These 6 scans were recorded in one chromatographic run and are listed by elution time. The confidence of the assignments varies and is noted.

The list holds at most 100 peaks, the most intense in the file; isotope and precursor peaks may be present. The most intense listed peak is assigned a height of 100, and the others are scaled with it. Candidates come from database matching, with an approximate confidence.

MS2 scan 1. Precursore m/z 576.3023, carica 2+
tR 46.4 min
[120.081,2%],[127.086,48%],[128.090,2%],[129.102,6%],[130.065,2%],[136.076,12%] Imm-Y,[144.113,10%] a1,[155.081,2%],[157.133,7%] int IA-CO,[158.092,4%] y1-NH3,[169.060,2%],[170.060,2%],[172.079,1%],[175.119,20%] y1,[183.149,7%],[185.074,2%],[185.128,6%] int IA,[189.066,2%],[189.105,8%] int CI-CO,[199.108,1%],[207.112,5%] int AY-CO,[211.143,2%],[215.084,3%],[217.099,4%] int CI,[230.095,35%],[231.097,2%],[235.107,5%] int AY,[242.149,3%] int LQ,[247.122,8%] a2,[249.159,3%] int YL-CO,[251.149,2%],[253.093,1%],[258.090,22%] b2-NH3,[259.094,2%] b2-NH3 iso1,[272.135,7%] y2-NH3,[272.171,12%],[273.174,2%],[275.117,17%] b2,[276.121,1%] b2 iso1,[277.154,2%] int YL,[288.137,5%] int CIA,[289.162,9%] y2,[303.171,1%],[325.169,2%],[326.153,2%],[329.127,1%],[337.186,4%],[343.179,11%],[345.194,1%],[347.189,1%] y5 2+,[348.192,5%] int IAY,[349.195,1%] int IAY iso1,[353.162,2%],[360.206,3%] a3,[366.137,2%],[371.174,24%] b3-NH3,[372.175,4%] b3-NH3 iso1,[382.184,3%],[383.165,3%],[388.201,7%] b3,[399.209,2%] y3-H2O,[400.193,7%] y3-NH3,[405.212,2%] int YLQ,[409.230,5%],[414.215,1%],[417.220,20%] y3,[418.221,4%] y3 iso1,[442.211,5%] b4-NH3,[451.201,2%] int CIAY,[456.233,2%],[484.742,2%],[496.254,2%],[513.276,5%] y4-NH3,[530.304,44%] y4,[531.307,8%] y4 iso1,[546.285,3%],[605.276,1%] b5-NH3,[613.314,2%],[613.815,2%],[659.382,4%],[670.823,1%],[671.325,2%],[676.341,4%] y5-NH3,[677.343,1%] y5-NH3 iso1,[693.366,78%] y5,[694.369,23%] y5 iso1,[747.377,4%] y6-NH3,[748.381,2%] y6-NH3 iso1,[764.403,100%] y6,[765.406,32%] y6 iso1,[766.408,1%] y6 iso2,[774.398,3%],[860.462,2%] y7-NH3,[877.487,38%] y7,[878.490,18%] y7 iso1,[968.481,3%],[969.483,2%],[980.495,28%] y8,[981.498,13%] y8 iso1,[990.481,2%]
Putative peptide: K[+43.0058]CIAYLQNR
Chance of being right: 40%
Observed mass: 1150.590 Da

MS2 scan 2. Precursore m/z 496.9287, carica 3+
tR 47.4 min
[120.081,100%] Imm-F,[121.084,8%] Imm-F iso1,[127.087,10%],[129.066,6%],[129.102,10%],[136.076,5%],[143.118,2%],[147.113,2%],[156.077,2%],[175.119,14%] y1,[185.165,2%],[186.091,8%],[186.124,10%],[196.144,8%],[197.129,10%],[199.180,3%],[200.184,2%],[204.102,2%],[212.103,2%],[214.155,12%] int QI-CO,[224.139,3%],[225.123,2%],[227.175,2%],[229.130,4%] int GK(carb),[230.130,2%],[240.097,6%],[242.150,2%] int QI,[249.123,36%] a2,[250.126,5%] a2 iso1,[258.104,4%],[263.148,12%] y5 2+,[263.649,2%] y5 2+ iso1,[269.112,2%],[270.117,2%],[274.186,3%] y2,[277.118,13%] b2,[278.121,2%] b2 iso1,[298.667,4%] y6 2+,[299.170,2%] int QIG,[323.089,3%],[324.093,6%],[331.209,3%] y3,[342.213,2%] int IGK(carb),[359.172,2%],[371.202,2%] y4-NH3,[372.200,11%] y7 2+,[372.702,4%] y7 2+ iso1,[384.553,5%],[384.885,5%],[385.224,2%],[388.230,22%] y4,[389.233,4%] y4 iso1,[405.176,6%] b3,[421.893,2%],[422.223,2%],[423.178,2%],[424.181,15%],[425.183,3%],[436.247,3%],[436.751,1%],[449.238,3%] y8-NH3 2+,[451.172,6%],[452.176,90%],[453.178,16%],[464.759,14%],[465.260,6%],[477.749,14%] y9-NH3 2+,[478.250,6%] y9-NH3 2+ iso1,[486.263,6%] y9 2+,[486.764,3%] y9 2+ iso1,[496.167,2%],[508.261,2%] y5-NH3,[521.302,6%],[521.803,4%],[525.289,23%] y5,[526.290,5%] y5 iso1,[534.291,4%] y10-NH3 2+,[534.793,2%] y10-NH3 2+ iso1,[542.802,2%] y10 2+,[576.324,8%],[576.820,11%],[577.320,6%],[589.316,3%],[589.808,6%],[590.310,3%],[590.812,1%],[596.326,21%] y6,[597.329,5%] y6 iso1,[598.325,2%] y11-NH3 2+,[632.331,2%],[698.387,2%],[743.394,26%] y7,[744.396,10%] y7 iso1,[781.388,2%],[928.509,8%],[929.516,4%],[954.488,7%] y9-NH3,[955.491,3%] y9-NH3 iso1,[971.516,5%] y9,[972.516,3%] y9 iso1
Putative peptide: FEQIGK(carb)FAHGGVR
Chance of being right: 90%
Formula: C67H101N21O18 | Share of listed intensity explained: 54% | Bonds covered: 10 of 12 | Observed mass: 1487.764 Da

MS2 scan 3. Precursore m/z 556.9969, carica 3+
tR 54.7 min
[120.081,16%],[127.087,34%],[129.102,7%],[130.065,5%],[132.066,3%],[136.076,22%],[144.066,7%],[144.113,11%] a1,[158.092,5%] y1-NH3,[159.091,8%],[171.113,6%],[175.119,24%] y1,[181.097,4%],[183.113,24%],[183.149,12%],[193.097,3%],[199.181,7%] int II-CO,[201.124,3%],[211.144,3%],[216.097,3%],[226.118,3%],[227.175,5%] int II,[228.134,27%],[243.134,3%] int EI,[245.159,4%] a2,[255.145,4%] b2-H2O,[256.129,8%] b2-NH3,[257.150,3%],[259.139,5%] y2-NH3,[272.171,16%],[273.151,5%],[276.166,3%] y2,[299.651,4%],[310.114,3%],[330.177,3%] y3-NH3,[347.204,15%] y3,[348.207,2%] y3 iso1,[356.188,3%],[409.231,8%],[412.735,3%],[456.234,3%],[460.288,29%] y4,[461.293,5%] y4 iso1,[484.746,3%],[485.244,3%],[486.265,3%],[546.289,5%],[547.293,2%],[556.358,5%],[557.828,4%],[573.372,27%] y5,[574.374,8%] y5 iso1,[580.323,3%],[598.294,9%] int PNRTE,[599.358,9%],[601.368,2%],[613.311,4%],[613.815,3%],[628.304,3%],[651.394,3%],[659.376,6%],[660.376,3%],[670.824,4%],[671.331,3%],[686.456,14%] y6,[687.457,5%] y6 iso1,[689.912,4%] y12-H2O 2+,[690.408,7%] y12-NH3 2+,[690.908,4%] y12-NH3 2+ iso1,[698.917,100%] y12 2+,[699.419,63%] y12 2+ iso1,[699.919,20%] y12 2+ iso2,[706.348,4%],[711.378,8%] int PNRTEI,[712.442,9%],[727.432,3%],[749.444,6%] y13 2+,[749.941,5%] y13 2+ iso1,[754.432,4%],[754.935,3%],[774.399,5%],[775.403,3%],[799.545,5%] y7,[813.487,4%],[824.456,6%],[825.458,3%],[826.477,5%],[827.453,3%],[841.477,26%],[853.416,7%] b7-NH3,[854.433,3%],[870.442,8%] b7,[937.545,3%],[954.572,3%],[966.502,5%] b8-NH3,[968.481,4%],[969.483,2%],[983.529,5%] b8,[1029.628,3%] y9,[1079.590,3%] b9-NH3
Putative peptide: K(carb)TPNRTEIIILATR
Chance of being right: 75%
Alternatives: (carb)-KTPNRTEIIILATR (15%)
Observed mass: 1667.969 Da

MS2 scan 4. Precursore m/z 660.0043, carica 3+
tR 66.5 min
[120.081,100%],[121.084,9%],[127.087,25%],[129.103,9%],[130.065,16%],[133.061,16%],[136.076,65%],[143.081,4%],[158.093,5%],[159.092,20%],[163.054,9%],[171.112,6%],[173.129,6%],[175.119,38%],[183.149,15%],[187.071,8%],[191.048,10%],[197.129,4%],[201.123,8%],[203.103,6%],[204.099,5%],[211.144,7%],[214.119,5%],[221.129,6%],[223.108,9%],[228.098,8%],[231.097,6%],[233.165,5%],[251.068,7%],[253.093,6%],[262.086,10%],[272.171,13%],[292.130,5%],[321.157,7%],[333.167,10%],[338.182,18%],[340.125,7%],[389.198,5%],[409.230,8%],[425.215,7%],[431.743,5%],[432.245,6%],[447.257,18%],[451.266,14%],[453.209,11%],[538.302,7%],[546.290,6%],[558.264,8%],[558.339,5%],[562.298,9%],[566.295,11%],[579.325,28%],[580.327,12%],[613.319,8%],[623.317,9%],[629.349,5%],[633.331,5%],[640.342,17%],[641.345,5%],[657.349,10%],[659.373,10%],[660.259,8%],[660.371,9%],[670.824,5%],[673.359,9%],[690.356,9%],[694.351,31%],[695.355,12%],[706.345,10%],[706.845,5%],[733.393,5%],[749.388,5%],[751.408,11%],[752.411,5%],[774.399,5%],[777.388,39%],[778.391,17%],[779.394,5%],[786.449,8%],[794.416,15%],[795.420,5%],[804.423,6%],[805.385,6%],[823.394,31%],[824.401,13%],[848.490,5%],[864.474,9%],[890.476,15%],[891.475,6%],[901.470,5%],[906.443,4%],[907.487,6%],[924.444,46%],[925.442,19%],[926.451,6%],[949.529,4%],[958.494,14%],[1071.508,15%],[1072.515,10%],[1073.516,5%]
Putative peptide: unidentified
Observed mass: 1976.991 Da

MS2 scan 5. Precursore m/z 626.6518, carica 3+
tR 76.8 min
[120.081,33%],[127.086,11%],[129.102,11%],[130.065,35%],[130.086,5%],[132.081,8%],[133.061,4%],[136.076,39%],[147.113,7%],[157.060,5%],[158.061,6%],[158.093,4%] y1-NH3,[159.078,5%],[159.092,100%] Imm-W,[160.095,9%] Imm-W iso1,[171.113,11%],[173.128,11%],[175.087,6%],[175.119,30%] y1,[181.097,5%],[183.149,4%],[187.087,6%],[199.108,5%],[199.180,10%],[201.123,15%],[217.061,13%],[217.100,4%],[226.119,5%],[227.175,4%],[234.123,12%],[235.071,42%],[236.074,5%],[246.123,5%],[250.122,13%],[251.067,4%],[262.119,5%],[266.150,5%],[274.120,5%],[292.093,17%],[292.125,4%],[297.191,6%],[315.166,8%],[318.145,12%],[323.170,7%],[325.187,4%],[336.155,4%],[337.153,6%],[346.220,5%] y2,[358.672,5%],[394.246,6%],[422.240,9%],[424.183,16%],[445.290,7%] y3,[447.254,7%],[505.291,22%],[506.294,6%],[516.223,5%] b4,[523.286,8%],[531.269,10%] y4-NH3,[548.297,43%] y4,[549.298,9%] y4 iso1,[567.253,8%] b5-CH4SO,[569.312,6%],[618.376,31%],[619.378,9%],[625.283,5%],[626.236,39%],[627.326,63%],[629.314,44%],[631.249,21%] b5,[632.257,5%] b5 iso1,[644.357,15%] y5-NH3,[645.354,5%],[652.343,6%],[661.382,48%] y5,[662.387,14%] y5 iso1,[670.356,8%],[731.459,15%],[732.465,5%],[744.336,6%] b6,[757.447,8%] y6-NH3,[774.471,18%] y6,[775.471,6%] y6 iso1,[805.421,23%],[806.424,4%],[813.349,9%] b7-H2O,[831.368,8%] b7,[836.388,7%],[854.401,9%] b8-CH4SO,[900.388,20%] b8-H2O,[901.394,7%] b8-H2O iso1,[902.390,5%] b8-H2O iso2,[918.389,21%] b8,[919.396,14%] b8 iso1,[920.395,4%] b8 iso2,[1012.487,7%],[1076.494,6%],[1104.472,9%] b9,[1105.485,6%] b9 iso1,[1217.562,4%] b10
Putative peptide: M[+15.9949]RPDDLSSWLICVK[+43.0058]R
Chance of being right: 40%
Observed mass: 1876.934 Da

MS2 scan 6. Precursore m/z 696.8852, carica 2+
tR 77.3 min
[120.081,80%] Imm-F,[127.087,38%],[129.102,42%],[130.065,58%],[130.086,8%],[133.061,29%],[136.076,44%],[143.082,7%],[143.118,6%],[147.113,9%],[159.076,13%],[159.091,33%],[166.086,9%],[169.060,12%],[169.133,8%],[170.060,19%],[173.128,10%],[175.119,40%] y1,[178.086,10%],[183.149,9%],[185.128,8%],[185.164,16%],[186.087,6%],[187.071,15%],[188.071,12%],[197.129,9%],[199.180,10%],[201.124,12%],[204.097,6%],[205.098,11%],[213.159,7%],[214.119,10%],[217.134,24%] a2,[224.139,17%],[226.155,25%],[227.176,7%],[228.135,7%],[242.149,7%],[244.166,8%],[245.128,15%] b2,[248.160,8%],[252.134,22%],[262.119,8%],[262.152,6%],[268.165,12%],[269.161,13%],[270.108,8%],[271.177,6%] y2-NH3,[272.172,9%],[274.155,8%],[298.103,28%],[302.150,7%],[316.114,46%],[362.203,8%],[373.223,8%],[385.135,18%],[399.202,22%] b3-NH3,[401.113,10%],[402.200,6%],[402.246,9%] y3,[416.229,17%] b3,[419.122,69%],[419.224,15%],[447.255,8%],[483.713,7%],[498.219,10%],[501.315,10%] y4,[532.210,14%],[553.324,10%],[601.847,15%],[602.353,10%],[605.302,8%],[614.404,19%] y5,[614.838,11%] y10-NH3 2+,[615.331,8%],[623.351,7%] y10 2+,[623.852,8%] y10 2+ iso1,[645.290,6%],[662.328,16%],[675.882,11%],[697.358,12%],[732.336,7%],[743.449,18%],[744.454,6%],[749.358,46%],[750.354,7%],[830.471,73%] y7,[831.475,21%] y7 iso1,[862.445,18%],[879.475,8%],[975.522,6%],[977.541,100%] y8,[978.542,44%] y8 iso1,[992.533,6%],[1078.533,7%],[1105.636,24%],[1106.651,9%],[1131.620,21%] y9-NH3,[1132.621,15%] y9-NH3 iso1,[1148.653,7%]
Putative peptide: FPK(carb)FSEIVNLR
Chance of being right: 85%
Formula: C65H101N17O17 | Share of listed intensity explained: 32% | Bonds covered: 8 of 10 | Observed mass: 1391.756 Da

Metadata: The study examines the function and protein binding partners of the bacterial sulfonolipid IOR-1A, an inhibitor of rosette formation in the choanoflagellate Salpingoeca rosetta. Synthetic photoaffinity IOR probes were applied to live cells or lysates of S. rosetta and of the bacteria Algoriphagus machipongonensis and Echinicola pacifica. After UV crosslinking, probe-bound proteins were enriched and identified by chemical proteomics. Photoaffinity probe (7.5 µM) labelling with UV crosslinking, then click chemistry to biotin-TAMRA. Streptavidin enrichment with on-bead trypsin/Lys-C digestion, or in-gel digestion. Nano-LC on a 50 cm C18 column, DDA on Q Exactive Plus/HF. The sample was digested using trypsin.